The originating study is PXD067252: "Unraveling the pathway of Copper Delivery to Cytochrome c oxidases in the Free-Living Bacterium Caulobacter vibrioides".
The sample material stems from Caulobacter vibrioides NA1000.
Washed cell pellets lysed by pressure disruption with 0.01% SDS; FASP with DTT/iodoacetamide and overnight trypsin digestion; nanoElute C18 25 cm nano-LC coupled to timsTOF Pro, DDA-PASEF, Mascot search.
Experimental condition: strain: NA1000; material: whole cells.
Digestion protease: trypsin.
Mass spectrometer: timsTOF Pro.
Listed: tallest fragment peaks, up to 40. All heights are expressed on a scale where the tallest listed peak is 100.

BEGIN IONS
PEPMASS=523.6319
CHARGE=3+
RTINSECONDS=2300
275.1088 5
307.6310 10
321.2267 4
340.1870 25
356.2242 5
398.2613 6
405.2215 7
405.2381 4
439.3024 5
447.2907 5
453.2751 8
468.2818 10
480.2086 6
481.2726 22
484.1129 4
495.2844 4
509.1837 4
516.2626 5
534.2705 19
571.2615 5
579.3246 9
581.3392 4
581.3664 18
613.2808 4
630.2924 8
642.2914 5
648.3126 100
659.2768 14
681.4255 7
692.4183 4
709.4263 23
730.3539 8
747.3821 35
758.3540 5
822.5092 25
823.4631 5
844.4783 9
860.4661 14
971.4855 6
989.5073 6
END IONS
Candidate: LQKPIELVNEVMR (confidence 99%)
Modified residues: none; Chemical formula: C69H121N19O20S; Calculated monoisotopic mass: 1567.8756 Da; Error: -1.1 ppm; Explained intensity: 59%; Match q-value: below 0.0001; Protein match: L,D-transpeptidase LdtD (ldtD, A0A0H3C6Z6); Position in protein: 425-437; Measured neutral mass: 1567.874 Da; Stretches of unproven order: L1-I5, E10-R13
Fragment matches: 648.3126 [y5]; 747.3821 [y6]; 340.1870 [internal-PIE]; 822.5092 [b7]; 709.4263 [b6]; 534.2705 [y4]; 860.4661 [y7]; 468.2818 [internal-KPIE]; 730.3539 [y6-NH3]; 681.4255 [a6]; 989.5073 [y8]; 516.2626 [y4-H2O]